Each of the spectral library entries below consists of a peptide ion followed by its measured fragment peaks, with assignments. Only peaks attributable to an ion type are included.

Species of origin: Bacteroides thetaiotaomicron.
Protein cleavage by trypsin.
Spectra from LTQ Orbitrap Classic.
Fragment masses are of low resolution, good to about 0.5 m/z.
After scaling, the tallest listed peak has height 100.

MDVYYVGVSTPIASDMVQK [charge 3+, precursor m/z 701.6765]
374.35,5.1 y3
494.85,33.1 y9²⁺
505.35,4.6 y4
545.53,9.5 y10²⁺
549.27,27.6 b10-H2O²⁺
588.88,44.7 y11²⁺
620.39,9.9 y5
666.80,33.9 y13²⁺
672.27,11.6 b5
673.43,5.1 b5 isotope
689.83,100.0 b13-H2O²⁺
771.29,27.0 b6
772.38,6.1 b6 isotope
778.47,9.5 y7
828.37,7.6 b7
914.83,10.1 b17²⁺
927.33,50.0 b8
928.39,9.1 b8 isotope
978.76,8.5 b18²⁺
988.48,41.6 y9
989.57,7.1 y9 isotope
1014.50,4.4 b9
1097.49,10.1 b10-H2O
Match confidence: 0.99

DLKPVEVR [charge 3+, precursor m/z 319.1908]
201.12,20.8 a2
229.02,17.9 b2
274.25,23.8 y2
277.19,3.7 b5²⁺
300.43,5.1 y5²⁺
341.78,9.8 b6²⁺
355.42,10.2 y6-H2O²⁺
364.37,100.0 y6²⁺
385.31,3.6 y3-H2O
403.33,19.2 y3
404.37,4.9 y3 isotope
454.36,3.7 b4
553.36,3.7 b5
Match confidence: 0.98

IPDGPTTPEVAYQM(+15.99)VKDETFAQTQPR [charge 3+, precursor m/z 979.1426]
501.38,9.6 y4
629.43,11.6 y5
700.47,18.1 y6
701.59,4.2 y6 isotope
847.54,15.3 y7
848.42,6.1 y7 isotope
908.61,7.9 b9
941.92,100.0 y25³⁺
948.54,17.4 y8
949.44,5.9 y8 isotope
965.09,13.9 y16²⁺
1014.72,10.4 y17²⁺
1077.58,13.3 y9
1127.89,94.7 y19²⁺
1178.28,10.5 y20²⁺
1192.61,35.5 y10
1193.64,11.0 y10 isotope
1277.30,24.3 y22²⁺
1305.96,32.5 y23²⁺
1363.19,9.7 y24²⁺
Match confidence: 0.99

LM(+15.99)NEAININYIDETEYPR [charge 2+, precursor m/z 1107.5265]
435.33,18.2 y3
504.33,5.7 b4
558.22,2.8 b5-NH3
564.38,9.5 y4
665.37,23.7 y5
666.44,4.6 y5 isotope
671.26,15.7 b6-NH3
672.30,4.1 b6-NH3 isotope
688.33,19.2 b6
689.38,3.4 b6 isotope
785.35,10.5 b7-NH3
786.45,3.0 b7-NH3 isotope
794.45,20.9 y6
795.54,3.8 y6 isotope
802.42,5.4 b7
891.43,2.6 y7-H2O
897.40,3.2 b8-H2O
898.40,32.8 b8-NH3
899.42,9.0 b8-NH3 isotope
909.46,64.1 y7
910.47,16.4 y7 isotope
915.44,28.0 b8
916.42,7.8 b8 isotope
1012.58,4.7 b9-NH3
1022.57,36.0 y8
1023.58,10.3 y8 isotope
1029.53,11.8 b9
1030.48,3.2 b9 isotope
1175.57,11.0 b10-NH3
1176.57,4.4 b10-NH3 isotope
1185.58,31.6 y9
1186.74,11.2 y9 isotope
1192.59,12.1 b10
1193.50,5.7 b10 isotope
1281.53,3.1 y10-H2O
1287.66,3.2 b11-H2O
1288.58,13.1 b11-NH3
1289.66,4.4 b11-NH3 isotope
1299.67,97.8 y10
1300.67,42.5 y10 isotope
1305.63,17.0 b11
1306.54,5.6 b11 isotope
1412.74,26.4 y11
1413.88,7.5 y11 isotope
1420.72,11.4 b12
1421.70,3.4 b12 isotope
1509.66,3.4 y12-NH3
1526.76,100.0 y12
1527.78,44.2 y12 isotope
1549.61,10.1 b13
1550.51,4.4 b13 isotope
1639.81,22.8 y13
1640.82,10.9 y13 isotope
1710.82,16.3 y14
1711.88,13.9 y14 isotope
1761.83,4.1 b15-H2O
1762.81,6.1 b15-NH3
1763.84,2.6 b15-NH3 isotope
1924.87,3.9 b16-H2O
1925.80,13.6 b16-NH3
1926.85,7.9 b16-NH3 isotope
1942.81,28.5 b16
1943.75,20.0 b16 isotope
Match confidence: 0.99

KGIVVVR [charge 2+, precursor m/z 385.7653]
175.21,7.6 y1
274.36,4.6 y2
299.27,5.4 b3
373.30,17.1 y3
374.34,2.5 y3 isotope
376.45,100.0 prec-H2O²⁺
398.47,4.0 b4
472.40,18.2 y4
473.54,2.2 y4 isotope
585.55,15.5 y5
642.46,95.8 y6
643.54,13.5 y6 isotope
Match confidence: 0.99